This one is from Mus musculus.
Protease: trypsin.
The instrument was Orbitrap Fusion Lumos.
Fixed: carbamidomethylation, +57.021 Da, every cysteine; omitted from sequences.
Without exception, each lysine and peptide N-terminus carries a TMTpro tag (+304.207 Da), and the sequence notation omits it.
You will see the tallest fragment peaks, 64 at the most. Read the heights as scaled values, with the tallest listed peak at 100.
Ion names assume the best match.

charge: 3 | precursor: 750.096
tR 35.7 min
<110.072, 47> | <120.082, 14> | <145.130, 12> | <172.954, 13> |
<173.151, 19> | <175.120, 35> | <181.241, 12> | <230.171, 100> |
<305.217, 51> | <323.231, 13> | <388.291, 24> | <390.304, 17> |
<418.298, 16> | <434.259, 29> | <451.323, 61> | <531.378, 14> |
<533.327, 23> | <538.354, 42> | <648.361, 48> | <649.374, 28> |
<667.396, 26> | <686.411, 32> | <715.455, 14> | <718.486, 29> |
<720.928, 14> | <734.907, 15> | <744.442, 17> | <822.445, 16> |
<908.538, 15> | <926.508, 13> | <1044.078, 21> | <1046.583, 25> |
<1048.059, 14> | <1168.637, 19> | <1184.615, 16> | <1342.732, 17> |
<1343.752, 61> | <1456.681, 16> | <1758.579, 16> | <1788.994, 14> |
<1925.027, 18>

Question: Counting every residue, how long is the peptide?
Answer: 11 amino acid residues.

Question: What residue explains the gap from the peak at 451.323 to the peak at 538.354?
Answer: The spacing comes out at 87.031. That corresponds to serine (S), residue mass 87.032.

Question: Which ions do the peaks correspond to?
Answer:
y1+ 451.32
y2+ 538.35
y3+ 667.40
y5+ 908.54
y7+ 1168.64
b1+ 434.26
b2+ 533.33
b3+ 648.36
b7++ 734.91
whole tag 305.22

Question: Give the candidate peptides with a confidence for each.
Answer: EVDKMEQLESK - 0.99

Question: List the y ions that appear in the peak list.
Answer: y1, y2, y3, y5 and y7.

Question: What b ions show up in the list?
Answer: b1, b2, b3 and b7.

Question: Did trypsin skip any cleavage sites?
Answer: 1 missed: after K4.

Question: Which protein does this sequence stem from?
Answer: Pleckstrin homology domain-containing family G member 5 (Plekhg5, Q66T02), residues 335 to 345.